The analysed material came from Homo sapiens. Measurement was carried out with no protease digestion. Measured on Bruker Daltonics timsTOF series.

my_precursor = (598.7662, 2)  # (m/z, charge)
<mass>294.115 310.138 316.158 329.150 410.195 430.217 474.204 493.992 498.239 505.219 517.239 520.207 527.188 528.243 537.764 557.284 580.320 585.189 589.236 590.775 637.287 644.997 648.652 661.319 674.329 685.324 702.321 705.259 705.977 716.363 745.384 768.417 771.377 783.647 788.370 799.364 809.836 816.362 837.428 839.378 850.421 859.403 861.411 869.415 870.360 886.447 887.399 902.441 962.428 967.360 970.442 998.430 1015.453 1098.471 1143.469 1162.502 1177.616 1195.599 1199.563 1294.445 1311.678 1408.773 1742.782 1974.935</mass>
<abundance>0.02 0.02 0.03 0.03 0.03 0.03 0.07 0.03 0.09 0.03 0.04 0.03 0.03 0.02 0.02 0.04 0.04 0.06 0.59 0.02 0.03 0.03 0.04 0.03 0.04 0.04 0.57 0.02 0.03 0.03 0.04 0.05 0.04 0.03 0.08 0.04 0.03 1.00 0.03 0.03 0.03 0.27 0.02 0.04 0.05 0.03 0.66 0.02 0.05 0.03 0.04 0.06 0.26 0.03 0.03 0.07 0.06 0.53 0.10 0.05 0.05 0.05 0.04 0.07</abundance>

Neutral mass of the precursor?
1195.518 Da, which is the difference m/z − 1.00728 multiplied by 2.

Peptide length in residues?
10 residues.

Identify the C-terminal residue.
Tyrosine, i.e. Y.

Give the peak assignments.
310.138 = y2+, 589.236 = b5+, 674.329 = a6+, 702.321 = b6+, 788.370 = a7+, 816.362 = b7+, 859.403 = a8+, 887.399 = b8+, 998.430 = b9-NH3+, 1015.453 = b9+

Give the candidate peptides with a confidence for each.
RMADDLNAQY
Estimated confidence: 99%

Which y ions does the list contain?
y2.